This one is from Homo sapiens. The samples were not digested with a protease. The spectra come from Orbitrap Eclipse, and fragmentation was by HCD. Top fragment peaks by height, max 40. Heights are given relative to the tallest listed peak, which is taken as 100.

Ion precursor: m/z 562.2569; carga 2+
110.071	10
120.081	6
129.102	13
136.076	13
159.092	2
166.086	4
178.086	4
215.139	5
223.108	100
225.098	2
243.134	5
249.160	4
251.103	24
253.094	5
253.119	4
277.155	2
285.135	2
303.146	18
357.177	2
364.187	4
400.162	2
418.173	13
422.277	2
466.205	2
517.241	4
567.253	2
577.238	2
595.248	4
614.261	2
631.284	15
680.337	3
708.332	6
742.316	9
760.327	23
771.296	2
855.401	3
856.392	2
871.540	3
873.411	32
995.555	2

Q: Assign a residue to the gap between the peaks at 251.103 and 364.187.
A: The spacing comes out at 113.084. That corresponds to leucine or isoleucine (L/I), residue mass 113.084.

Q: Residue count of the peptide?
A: 9 residues long.

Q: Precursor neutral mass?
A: 1122.499 Da [(m/z − 1.00728) × 2].

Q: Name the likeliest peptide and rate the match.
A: SYLENVDHF
Estimated probability: 0.99
Other possibilities: none close

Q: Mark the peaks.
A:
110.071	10 [H immonium]
120.081	6 [F immonium]
129.102	13 [?]
136.076	13 [Y immonium]
159.092	2 [?]
166.086	4 [y1]
178.086	4 [?]
215.139	5 [int. LE-CO]
223.108	100 [a2]
225.098	2 [int. DH-CO]
243.134	5 [int. LE]
249.160	4 [int. YL-CO]
251.103	24 [b2]
253.094	5 [int. DH]
253.119	4 [?]
277.155	2 [int. YL]
285.135	2 [y2-H2O]
303.146	18 [y2]
357.177	2 [int. LEN]
364.187	4 [b3]
400.162	2 [y3-H2O]
418.173	13 [y3]
422.277	2 [?]
466.205	2 [int. NVDH]
517.241	4 [y4]
567.253	2 [?]
577.238	2 [?]
595.248	4 [?]
614.261	2 [y5-NH3]
631.284	15 [y5]
680.337	3 [?]
708.332	6 [?]
742.316	9 [y6-H2O]
760.327	23 [y6]
771.296	2 [?]
855.401	3 [y7-H2O]
856.392	2 [y7-NH3]
871.540	3 [?]
873.411	32 [y7]
995.555	2 [?]

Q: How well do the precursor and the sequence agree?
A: Referenced to the computed m/z of 562.2564, the error is +0.9 ppm.

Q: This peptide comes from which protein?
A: Calmodulin-binding transcription activator 2 (CAMTA2, O94983), residues 987 to 995.

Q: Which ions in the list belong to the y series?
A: y1, y2, y3, y4, y5, y6 and y7.

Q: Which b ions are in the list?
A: b2 and b3.